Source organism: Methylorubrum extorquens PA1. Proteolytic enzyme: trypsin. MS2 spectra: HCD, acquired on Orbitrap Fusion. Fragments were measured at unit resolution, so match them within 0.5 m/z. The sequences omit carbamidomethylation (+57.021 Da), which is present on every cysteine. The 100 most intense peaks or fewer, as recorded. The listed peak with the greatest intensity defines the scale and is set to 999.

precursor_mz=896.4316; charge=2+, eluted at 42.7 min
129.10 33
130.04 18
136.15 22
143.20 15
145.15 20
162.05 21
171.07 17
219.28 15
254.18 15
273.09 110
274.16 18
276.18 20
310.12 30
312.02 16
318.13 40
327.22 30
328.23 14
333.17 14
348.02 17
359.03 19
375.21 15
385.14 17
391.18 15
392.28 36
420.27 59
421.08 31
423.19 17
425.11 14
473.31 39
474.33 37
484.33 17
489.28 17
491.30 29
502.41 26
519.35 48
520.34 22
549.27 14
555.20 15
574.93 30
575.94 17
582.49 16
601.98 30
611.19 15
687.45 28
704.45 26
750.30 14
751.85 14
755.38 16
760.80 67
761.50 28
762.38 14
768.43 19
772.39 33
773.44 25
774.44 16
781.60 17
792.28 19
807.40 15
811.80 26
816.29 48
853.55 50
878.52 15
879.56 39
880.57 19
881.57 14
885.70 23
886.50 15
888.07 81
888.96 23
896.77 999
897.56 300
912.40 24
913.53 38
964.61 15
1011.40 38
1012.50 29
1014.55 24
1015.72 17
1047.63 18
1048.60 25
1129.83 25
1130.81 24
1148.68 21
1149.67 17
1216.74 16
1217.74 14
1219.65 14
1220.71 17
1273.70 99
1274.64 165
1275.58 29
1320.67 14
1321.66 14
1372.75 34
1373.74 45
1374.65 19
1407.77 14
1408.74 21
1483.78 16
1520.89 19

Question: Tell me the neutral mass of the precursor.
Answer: It comes to 1790.849 Da, via (m/z − 1.00728) × 2.

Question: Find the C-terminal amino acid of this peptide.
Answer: K (lysine).

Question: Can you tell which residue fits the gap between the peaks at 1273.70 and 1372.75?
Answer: That is a gap of 99.05, so it matches valine (V) (residue mass 99.07).

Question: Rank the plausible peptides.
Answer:
1) SGQFVGSDELGNKYYK 99%

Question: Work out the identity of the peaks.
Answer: 273.09: b3, 1273.70: y11, 760.80: y13(2+), 420.27: b4, 519.35: b5, 473.31: y3, 392.28: a4, 1372.75: y12, 772.39: y6, 310.12: y2, 491.30: a5, 1014.55: y8, 520.34: b5 13C, 136.15: imm. Y, 145.15: b2, 1015.72: y8 13C, 1216.74: y10, 1217.74: y10 13C